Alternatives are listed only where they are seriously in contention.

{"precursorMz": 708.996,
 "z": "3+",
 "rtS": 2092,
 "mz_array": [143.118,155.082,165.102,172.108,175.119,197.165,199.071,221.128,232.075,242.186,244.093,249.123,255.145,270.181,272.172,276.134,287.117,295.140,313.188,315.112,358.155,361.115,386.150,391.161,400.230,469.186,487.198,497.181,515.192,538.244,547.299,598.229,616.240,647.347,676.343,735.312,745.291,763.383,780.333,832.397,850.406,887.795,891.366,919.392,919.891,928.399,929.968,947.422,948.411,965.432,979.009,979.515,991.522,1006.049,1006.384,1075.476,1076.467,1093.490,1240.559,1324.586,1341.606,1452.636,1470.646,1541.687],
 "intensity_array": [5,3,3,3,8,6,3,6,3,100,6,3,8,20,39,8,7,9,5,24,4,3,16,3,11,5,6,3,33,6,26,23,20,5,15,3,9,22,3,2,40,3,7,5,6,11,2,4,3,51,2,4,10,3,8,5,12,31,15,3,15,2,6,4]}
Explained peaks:
m/z 175.119: y1 +R
m/z 272.172: y2 +P
m/z 400.230: y3 +Q
m/z 547.299: y4 +F
m/z 676.343: y5 +E
m/z 850.406: y7 +SS
m/z 965.432: y8 +D
m/z 1093.490: y9 +Q
m/z 1240.559: y10 +F
m/z 1341.606: y11 +T
m/z 1470.646: y12 +E
m/z 1541.687: y13 +A
m/z 928.399: y16²⁺ +PGC(+57.02)
m/z 270.181: b2 +(+57.02)-VI
m/z 255.145: y2-NH3
m/z 832.397: y7-H2O
m/z 947.422: y8-H2O
m/z 948.411: y8-NH3
m/z 1075.476: y9-H2O
m/z 1076.467: y9-NH3
m/z 538.244: y9-H2O²⁺
m/z 1324.586: y11-NH3
m/z 1452.636: y12-H2O
m/z 919.392: y16-H2O²⁺
m/z 919.891: y16-NH3²⁺
m/z 242.186: a2
m/z 155.082: int PG
m/z 221.128: int TF-CO
m/z 232.075: int C(+57.02)A
m/z 244.093: int QD
m/z 249.123: int TF
m/z 276.134: int FQ
m/z 315.112: int PGC(+57.02)
m/z 361.115: int C(+57.02)AE
m/z 386.150: int PGC(+57.02)A
m/z 391.161: int FQD
m/z 515.192: int PGC(+57.02)AE
m/z 616.240: int PGC(+57.02)AET
Best hit: (+57.02)-VIPGC(+57.02)AETFQDSSEFQPR (confidence 0.55)
Observed mass: 2123.966 Da

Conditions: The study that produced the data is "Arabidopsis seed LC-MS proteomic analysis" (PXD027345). The analysed material came from Arabidopsis thaliana. The sample: strain: Columbia-0; material: germinating seeds; genotype: wild type; extract: total protein, chloroform/methanol precipitation, tryptic digest. Cleavage enzyme: trypsin. Recorded with HCD fragmentation (instrument: Q Exactive HF).